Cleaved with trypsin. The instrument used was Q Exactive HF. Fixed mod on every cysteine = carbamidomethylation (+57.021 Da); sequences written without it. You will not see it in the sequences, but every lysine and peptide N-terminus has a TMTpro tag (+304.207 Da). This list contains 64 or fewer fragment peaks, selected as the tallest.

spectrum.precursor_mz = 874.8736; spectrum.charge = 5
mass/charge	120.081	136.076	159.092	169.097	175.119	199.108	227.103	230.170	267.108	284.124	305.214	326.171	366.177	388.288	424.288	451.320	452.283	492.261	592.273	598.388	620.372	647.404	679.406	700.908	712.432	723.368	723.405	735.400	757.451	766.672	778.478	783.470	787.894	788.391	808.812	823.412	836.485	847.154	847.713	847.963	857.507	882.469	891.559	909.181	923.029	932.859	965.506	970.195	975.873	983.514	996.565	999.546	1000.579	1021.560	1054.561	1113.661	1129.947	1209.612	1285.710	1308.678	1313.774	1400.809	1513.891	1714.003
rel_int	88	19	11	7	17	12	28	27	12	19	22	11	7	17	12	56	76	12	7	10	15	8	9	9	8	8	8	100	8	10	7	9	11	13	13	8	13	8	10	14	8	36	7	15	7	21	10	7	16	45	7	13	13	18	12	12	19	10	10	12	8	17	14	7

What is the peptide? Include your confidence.
FPADFTPEVHEAWDKFMSILSSILTEKYR (0.99)

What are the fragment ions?
735.400 = b4 | 120.081 = imm. F | 452.283 = b1 | 983.514 = b6 | 882.469 = b5 | 227.103 = int PE | 305.214 = whole tag | 932.859 = y18³⁺ | 1129.947 = y23³⁺ | 284.124 = int PAD | 136.076 = imm. Y | 1021.560 = y20³⁺ | 175.119 = y1 | 1400.809 = y9 | 975.873 = y19³⁺ | 620.372 = b3 | 909.181 = y17³⁺ | 1513.891 = y10 | 808.812 = y15³⁺ | 1000.579 = y5 | 788.391 = b11²⁺ iso1 | 199.108 = int TP | 1113.661 = y6 | 267.108 = int HE | 424.288 = a1 | 1308.678 = b9 | 787.894 = b11²⁺ | 326.171 = int PEV | 159.092 = imm. W | 1209.612 = b8 | 965.506 = b6-H2O | 700.908 = y9²⁺ | 857.507 = y12²⁺ | 823.412 = b12²⁺ | 1313.774 = y8 | 847.154 = y16³⁺ | 723.368 = b10²⁺ | 757.451 = y10²⁺ | 996.565 = y14²⁺ | 592.273 = int PEVHE | 366.177 = int EVH | 1714.003 = y12 | 923.029 = y13²⁺ | 169.097 = int PA

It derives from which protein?
Hemoglobin subunit zeta (Hbz, P06467), residues 114 to 142 (shared; other genes: 2).

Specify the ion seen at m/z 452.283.
Identity of m/z 452.283: b1 - the first residue (F), charge 1+.

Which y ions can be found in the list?
y1, y5, y6, y8, y9, y10, y12, y13, y14, y15, y16, y17, y18, y19, y20 and y23.

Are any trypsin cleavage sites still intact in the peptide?
After K15 and K27; 2 in total.